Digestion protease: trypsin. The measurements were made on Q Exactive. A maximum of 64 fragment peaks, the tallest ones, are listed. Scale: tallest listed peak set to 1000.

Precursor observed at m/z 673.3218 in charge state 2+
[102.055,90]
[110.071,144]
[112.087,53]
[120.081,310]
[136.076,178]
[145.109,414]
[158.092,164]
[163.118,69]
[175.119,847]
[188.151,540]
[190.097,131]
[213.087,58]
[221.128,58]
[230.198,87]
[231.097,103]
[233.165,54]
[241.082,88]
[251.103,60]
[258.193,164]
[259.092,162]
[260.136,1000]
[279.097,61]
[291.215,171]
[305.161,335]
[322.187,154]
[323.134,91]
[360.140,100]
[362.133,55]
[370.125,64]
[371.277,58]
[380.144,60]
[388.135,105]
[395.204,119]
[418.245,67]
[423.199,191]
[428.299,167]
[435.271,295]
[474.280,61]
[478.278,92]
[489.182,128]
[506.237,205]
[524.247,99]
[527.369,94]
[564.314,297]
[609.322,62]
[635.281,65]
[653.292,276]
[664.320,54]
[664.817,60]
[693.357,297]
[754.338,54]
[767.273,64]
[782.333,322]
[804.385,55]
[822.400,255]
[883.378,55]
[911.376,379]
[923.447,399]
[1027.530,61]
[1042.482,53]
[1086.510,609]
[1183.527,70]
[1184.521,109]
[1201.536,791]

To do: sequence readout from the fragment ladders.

Precursor (2+) at m/z 673.3218: neutral mass 1344.629 Da.

Reading the y ions from the C-terminus, with water plus a proton (19.018) as the start:
y1 175.119: +156.101 = R
y2 322.187: +147.068 = F
y3 435.271: +113.084 = L/I
y4 564.314: +129.043 = E
y5 693.357: +129.043 = E
y6 822.400: +129.043 = E
y7 923.447: +101.047 = T
y8 1086.510: +163.063 = Y
Remaining mass between the last y ion and MH+: 259.13 = D with the terminal +144.10

b series, N-terminal end first, starting from the mass of a proton (1.007):
b1 260.136: +259.129 = D with the terminal +144.10
b2 423.199: +163.063 = Y
b3 524.247: +101.048 = T
b4 653.292: +129.045 = E
b5 782.333: +129.041 = E
b6 911.376: +129.043 = E
From the last b ion up to MH+ less water: 416.25 = an unassigned stretch

It matches (itraq4)-DYTEEEIFR, which is 1344.632 Da by calculation. The steps do not tell L from I, so the letters chosen there are not shown by the ladders.

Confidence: near certain
Fragment assignments: {"immonium E": 102.055, "immonium R-NH3": 112.087, "immonium F": 120.081, "immonium Y": 136.076, "intact tag": 145.109, "y1-NH3": 158.092, "y1": 175.119, "int. TE-H2O": 213.087, "int. TE": 231.097, "int. EE-H2O": 241.082, "int. EE": 259.092, "b1": 260.136, "y2-NH3": 305.161, "y2": 322.187, "int. TEE": 360.140, "int. EEE-H2O": 370.125, "int. EEE": 388.135, "a2": 395.204, "y3-NH3": 418.245, "b2": 423.199, "y3": 435.271, "int. TEEE": 489.182, "b3-H2O": 506.237, "b3": 524.247, "y4": 564.314, "b4-H2O": 635.281, "b4": 653.292, "precursor-H2O++": 664.320, "precursor-H2O++ 13C": 664.817, "y5": 693.357, "a5": 754.338, "b5": 782.333, "y6-H2O": 804.385, "y6": 822.400, "a6": 883.378, "b6": 911.376, "y7": 923.447, "y8": 1086.510}